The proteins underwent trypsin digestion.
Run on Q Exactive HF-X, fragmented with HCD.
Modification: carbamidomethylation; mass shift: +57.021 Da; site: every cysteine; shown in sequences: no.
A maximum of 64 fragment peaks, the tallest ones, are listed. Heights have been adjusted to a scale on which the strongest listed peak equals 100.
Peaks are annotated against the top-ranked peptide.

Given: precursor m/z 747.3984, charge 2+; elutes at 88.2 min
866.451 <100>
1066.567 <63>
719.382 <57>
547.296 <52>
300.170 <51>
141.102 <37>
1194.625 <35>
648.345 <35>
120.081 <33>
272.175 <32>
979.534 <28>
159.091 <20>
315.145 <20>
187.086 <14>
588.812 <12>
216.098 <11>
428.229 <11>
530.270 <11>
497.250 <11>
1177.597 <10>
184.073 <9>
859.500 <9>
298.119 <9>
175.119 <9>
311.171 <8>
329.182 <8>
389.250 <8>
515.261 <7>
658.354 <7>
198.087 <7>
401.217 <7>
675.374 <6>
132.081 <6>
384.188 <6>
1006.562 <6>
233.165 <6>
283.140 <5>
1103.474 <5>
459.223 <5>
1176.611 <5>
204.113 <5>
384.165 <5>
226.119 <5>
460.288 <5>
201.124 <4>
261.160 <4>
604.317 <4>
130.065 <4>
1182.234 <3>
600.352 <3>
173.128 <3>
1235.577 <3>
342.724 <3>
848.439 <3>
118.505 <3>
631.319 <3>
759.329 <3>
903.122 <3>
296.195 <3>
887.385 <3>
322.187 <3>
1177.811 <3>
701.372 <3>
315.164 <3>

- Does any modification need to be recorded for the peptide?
  None.

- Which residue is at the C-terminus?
  Residue: arginine (R).

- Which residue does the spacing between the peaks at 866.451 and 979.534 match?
  The residue matching the gap of 113.083 is leucine or isoleucine (L/I), residue mass 113.084.

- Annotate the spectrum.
  120.081 (imm F); 159.091 (imm W); 173.128 (int. SL-CO); 175.119 (y1); 198.087 (int. QS-H2O); 201.124 (int. SL); 216.098 (int. QS); 226.119 (int. PQ); 233.165 (int. LF-CO); 261.160 (int. LF); 272.175 (a2); 300.170 (b2); 311.171 (int. QSL-H2O); 315.145 (int. WQ); 322.187 (y2); 329.182 (int. QSL); 428.229 (b3); 497.250 (b4-H2O); 515.261 (b4); 530.270 (y4-NH3); 547.296 (y4); 588.812 (y10-H2O++); 631.319 (y5-NH3); 648.345 (y5); 701.372 (y6-H2O); 719.382 (y6); 848.439 (y7-H2O); 866.451 (y7); 979.534 (y8); 1066.567 (y9); 1176.611 (y10-H2O); 1177.597 (y10-NH3); 1194.625 (y10)

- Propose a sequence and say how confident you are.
  - LWQSLFATPQFR (confidence 0.99)

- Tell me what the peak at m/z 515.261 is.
  m/z 515.261 is labelled b4, which refers to the first 4 residues (LWQS), charge 1+.

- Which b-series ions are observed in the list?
  b2, b3 and b4.